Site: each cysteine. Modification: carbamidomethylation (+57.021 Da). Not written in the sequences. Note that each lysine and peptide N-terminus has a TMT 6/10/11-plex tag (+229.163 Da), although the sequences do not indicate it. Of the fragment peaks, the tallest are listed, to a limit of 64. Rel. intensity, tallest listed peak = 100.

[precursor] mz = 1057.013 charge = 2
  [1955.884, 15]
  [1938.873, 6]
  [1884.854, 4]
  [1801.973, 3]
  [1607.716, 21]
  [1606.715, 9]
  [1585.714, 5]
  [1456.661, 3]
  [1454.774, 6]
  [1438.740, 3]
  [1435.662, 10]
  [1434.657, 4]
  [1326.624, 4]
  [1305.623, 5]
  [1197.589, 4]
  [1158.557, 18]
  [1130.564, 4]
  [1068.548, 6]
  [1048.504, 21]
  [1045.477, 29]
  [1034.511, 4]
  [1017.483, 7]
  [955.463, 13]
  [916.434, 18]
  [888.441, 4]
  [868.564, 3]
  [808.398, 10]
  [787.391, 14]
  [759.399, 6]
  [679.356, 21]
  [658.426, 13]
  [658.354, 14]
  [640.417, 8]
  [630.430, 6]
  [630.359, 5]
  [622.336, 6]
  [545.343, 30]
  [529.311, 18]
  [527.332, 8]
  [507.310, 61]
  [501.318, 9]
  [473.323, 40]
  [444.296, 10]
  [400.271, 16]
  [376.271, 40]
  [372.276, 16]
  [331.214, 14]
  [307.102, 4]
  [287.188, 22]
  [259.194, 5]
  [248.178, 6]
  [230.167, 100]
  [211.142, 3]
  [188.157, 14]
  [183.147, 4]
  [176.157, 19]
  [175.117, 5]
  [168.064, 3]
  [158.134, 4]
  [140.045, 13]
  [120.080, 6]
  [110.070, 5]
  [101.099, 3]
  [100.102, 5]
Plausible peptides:
* GLEEEEELFEGDMK: weak, 45%
* GIEEEEELFEGDMK: weak, 45%
Mass alone cannot separate the I and L versions.
Observed mass: 2112.011 Da
Peak annotations under the best match:
376.271,y(1)
507.310,y(2)
622.336,y(3)
679.356,y(4)
808.398,y(5)
955.463,y(6)
1068.548,y(7)
1197.589,y(8)
1326.624,y(9)
287.188,b(1)
400.271,b(2)
529.311,b(3)
658.354,b(4)
787.391,b(5)
916.434,b(6)
1045.477,b(7)
1158.557,b(8)
1305.623,b(9)
1434.657,b(10)
1606.715,b(12)
259.194,a(1)
372.276,a(2)
501.318,a(3)
630.359,a(4)
759.399,a(5)
888.441,a(6)
1017.483,a(7)
1130.564,a(8)
1048.504,precursor-NH3 2+
120.080,immonium F
230.167,whole tag

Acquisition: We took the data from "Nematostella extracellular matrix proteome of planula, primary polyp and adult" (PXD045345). The sample was obtained from Nematostella vectensis. The proteins had been digested by trypsin. Tandem mass spectra were obtained on Q Exactive.